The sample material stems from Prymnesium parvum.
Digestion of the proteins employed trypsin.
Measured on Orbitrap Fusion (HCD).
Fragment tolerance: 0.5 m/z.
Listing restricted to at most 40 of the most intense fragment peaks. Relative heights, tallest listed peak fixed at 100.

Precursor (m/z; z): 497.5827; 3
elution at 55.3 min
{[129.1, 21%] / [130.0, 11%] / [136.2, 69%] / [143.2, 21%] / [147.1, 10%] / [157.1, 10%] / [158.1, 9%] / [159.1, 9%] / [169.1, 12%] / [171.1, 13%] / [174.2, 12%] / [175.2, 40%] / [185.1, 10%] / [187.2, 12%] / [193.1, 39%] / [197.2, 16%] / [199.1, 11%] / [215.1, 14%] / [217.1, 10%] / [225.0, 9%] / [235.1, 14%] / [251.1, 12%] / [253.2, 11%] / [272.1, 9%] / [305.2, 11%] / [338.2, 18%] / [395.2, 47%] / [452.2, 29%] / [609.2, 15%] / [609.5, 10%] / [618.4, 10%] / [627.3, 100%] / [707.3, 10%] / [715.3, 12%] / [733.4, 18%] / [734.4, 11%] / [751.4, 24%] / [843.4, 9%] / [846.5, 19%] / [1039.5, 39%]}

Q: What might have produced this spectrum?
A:
1. NSIHPTTIMTGYR [near certain, 99%]

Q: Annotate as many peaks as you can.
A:
mz,ion
175.2,y1
338.2,y2
395.2,y3
627.3,y5
1039.5,y9
452.2,b4
751.4,b7
157.1,y1-H2O
185.1,b2-NH3
846.5,b8-H2O
174.2,a2
136.2,imm Y

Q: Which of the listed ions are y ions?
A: y1, y2, y3, y5 and y9.

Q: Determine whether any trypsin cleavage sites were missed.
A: No.

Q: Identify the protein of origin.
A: T-complex protein 1 subunit alpha (AB1Y20_007329, A0AB34IV01), residues 113 to 125.